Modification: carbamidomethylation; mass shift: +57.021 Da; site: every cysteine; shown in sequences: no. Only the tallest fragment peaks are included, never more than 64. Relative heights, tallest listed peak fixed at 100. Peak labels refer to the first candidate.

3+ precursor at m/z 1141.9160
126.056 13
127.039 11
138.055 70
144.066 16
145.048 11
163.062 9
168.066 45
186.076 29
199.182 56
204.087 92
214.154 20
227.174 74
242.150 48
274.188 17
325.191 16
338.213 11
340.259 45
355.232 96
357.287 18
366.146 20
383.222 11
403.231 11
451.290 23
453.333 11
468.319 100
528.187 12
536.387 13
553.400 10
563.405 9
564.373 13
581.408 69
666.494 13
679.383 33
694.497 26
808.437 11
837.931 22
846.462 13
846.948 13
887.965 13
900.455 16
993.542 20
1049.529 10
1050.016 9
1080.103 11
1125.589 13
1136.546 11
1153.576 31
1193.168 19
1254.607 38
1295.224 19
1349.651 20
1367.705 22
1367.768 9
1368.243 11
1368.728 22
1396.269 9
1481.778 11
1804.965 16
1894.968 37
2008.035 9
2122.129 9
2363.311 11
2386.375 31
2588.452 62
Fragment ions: 274.188 y2; 403.231 y3; 679.383 y5; 993.542 y8; 1153.576 y9; 1254.607 y10; 1367.705 y11; 1804.965 y15; 1080.103 y18^2+; 227.174 b2; 340.259 b3; 468.319 b4; 581.408 b5; 694.497 b6; 1136.546 y9-NH3; 837.931 y14-NH3^2+; 451.290 b4-NH3; 564.373 b5-NH3; 199.182 a2; 666.494 a6; 138.055 HexNAc fragment oxonium; 144.066 HexNAc fragment oxonium; 168.066 HexNAc-2H2O oxonium; 186.076 HexNAc-H2O oxonium; 204.087 HexNAc oxonium; 366.146 HexHexNAc oxonium; 528.187 Hex2HexNAc oxonium; 1193.168 Y0^2+; 1367.768 Y1+Fuc^2+; 1396.269 Y2^2+; 2588.452 Y1; 214.154 int. LQ-CO; 242.150 int. LQ
Peptide call: IILQILPLN(HexNAc2Hex3Fuc1)LTCGKEYLEVR (0.90)
Mods: an N-glycan of composition HexNAc2Hex3Fuc1 on N9
Precursor mass error: +0.3 ppm
Share of listed intensity explained: 68%
Cleavages seen: 12 of 19
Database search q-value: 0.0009
Measured neutral mass: 3422.726 Da
Stretches of unproven order: P7-N9, G13-E15, Y16-L17, V19-R20

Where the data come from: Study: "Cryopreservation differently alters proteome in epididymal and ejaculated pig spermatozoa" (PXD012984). The sample originates from Sus scrofa domesticus. Sperm pellets extracted in urea/thiourea/CHAPS buffer, cleaned by 1D SDS-PAGE, in-gel trypsin digestion; nanoLC C18 180 min gradient on TripleTOF 5600, data-dependent acquisition for the spectral library and SWATH for quantification. Experimental condition: material: spermatozoa. Proteolysis was carried out with trypsin. Measurements were performed with TripleTOF 5600 as the instrument.